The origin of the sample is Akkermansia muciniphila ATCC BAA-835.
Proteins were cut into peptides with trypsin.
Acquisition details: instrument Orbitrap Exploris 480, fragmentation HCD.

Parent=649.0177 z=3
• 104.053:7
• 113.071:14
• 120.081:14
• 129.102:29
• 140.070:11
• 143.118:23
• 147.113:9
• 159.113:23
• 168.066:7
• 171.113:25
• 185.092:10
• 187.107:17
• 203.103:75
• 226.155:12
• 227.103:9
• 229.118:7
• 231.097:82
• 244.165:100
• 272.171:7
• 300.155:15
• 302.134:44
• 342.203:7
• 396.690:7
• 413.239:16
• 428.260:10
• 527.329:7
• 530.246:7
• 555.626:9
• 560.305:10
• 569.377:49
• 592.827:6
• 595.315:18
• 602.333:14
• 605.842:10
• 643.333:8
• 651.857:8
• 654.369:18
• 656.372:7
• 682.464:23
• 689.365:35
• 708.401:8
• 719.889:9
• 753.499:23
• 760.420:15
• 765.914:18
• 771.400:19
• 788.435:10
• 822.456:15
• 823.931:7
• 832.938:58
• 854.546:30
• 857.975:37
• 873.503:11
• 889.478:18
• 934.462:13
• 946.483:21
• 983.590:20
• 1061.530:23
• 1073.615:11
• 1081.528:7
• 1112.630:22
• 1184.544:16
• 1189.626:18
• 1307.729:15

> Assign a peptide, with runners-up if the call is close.
TEALDLIKDGTVSGGMIPK, 99%

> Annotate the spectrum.
104.053,immonium M
129.102,y1-H2O+
147.113,y1+
203.103,a2+
226.155,y2-H2O+
229.118,LD internal
231.097,b2+
244.165,y2+
300.155,ALD internal
302.134,b3+
342.203,LDL internal
413.239,ALDL internal
530.246,b5+
595.315,y12++
602.333,y6+
643.333,b6+
651.857,y13++
689.365,y7+
708.401,y14++
765.914,y15++
771.400,y8-NH3+
788.435,y8+
822.456,y16++
857.975,y17++
889.478,y9+
1061.530,y11+
1189.626,y12+
Another precursor seems to contribute: SVEETALPLLAR (2+), giving b2+ 187.107, y5+ 569.377, y6+ 682.464, y7+ 753.499, y8+ 854.546, y9+ 983.590, y10+ 1112.630